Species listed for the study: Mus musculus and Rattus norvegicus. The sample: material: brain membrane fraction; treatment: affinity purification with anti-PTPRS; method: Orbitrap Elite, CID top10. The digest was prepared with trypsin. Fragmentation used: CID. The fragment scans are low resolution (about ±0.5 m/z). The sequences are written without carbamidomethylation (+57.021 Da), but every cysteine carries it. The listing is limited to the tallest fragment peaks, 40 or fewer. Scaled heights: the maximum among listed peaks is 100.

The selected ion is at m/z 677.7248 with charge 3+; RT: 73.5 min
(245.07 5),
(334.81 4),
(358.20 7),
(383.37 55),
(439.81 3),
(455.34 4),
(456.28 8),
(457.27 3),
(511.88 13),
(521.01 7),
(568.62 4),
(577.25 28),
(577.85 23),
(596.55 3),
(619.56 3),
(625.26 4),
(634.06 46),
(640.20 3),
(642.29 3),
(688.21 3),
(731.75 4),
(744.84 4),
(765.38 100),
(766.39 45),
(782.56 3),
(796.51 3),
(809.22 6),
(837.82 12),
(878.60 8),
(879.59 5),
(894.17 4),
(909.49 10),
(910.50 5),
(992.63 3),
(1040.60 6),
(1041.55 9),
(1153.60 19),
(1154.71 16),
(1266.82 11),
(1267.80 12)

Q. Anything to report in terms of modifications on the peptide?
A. No, none.

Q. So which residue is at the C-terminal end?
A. It is arginine (R).

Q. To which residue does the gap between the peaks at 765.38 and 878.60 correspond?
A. The interval measures 113.22 and matches leucine or isoleucine (L/I), residue mass 113.08.

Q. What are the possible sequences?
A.
1. LMIPNTGISLLIPPDAIPR	99%

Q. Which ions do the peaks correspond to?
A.
245.07 b2+
334.81 y6++
358.20 b3+
383.37 y7++
439.81 y8++
456.28 y4+
457.27 y4+ 13C
511.88 b10-H2O++
521.01 b10++
577.25 b11++
596.55 y11++
634.06 b12++
765.38 y7+
766.39 y7+ 13C
837.82 y16++
878.60 y8+
879.59 y8+ 13C
894.17 y17++
909.49 b9-H2O+
1040.60 b10+
1153.60 b11+
1154.71 b11+ 13C
1266.82 b12+

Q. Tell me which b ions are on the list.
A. b2, b3, b10, b11 and b12.

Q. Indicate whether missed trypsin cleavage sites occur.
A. None.

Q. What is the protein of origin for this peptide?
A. Netrin receptor UNC5A (Unc5a, Q8K1S4, Mus musculus), residues 510 to 528 (shared; other genes: 1).